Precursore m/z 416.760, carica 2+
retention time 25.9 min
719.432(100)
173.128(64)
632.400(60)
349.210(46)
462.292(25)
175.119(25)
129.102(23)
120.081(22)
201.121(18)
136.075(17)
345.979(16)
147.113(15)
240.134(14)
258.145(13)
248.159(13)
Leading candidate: LSGIITTK (confident, 99%)
Modifications: none
Calculated monoisotopic mass: 831.5066 Da
Backbone bonds with an ion: 7 of 7
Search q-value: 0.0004
Interpreted peaks: 719.43 -> y7 | 173.13 -> a2 | 632.40 -> y6 | 349.21 -> y3 | 462.29 -> y4 | 129.10 -> y1-H2O | 201.12 -> b2 | 147.11 -> y1 | 240.13 -> b3-H2O | 258.15 -> b3 | 248.16 -> y2

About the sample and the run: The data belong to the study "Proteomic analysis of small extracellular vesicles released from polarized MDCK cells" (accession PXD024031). The sample was sourced from Canis lupus familiaris. Conditions of this sample: strain: MDCK; material: small extracellular vesicles (100,000 g pellet) from conditioned medium; medium: culture medium without fetal bovine serum. Digested with trypsin. The experiment used Q Exactive as its mass spectrometer.